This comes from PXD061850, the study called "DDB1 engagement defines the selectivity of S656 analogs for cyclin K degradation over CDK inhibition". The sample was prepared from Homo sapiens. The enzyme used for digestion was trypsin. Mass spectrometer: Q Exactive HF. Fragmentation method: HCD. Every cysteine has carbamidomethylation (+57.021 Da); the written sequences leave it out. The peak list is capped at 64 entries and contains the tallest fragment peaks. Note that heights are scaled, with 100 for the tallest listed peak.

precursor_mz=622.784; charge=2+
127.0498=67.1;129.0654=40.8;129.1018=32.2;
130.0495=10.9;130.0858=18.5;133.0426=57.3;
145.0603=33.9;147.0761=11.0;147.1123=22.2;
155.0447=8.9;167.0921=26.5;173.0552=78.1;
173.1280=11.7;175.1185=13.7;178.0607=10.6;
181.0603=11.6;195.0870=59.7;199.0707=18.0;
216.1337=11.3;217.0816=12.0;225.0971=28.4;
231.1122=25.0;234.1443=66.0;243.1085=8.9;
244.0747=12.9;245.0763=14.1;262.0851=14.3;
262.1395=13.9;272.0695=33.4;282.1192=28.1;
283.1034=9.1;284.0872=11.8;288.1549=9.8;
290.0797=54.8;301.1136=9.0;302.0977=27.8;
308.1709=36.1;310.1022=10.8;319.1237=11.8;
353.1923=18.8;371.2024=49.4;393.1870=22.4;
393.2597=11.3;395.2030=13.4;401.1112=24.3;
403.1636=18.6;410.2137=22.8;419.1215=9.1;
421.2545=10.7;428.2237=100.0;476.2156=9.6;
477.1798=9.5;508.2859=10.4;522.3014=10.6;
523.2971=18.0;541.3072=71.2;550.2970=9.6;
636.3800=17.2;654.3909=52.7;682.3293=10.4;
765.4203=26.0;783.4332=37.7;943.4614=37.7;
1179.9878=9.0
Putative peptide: GDECELLGHSK (confident, 99%)
PTMs: only the fixed ones; Theoretical neutral mass: 1243.5503 Da; Cleavages seen: 9 of 10; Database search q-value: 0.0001; Measured neutral mass: 1243.553 Da; Order not fixed by the main ion series: G1-D2
Interpreted peaks: y1 +K (147.1123) | y2 +S (234.1443) | y3 +H (371.2024) | y4 +G (428.2237) | y5 +L (541.3072) | y6 +L (654.3909) | y7 +E (783.4332) | y8 +C (943.4614) | b2 +GD (173.0552) | b3 +E (302.0977) | y1-18 (129.1018) | y1-17 (130.0858) | y2-18 (216.1337) | y3-18 (353.1923) | y4-18 (410.2137) | y5-18 (523.2971) | y6-18 (636.3800) | y7-18 (765.4203) | b2-18 (155.0447) | b3-18 (284.0872) | a2 (145.0603) | internal GH-28 (167.0921) | internal GH (195.0870) | internal DE-28 (217.0816) | internal HS (225.0971) | internal DE (245.0763) | internal EC-28 (262.0851) | internal EC-18 (272.0695) | internal GHS (282.1192) | internal EC (290.0797) | internal LGH (308.1709) | internal LGHS (395.2030) | internal ECE-18 (401.1112) | internal CEL (403.1636) | internal ECE (419.1215) | internal LLGH (421.2545) | immonium C(cam) (133.0426)